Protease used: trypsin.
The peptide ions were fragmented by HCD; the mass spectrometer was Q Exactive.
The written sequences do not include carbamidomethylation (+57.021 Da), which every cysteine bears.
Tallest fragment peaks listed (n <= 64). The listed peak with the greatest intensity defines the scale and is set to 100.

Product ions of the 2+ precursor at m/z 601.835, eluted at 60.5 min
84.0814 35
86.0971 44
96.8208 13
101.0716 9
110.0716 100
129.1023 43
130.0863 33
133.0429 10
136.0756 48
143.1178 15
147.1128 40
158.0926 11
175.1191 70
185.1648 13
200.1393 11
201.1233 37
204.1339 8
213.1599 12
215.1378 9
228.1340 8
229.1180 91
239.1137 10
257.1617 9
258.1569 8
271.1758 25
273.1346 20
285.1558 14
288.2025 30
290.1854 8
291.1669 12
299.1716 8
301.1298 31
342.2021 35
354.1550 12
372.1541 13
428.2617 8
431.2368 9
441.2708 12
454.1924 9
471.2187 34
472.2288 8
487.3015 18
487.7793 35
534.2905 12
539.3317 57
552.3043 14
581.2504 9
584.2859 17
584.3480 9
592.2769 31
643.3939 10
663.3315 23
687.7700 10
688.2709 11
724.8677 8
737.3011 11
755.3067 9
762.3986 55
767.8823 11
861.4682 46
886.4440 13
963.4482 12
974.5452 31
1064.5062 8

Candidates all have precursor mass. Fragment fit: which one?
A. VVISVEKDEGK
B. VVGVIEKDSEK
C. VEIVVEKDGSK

C
For the b and y ions, the match counts are 3 for A, 2 for B and 13 for C.

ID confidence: 0.99
Explained peaks: 229.1180 [b2]; 762.3986 [y7]; 861.4682 [y8]; 86.0971 [immonium L/I]; 129.1023 [y1-H2O]; 147.1128 [y1]; 201.1233 [a2]; 342.2021 [b3]; 84.0814 [immonium K-NH3]; 487.7793 [y9++]; 130.0863 [y1-NH3]; 974.5452 [y9]; 663.3315 [y6]; 552.3043 [y10++]; 441.2708 [b4]; 534.2905 [y5]; 291.1669 [y3]; 431.2368 [y8++]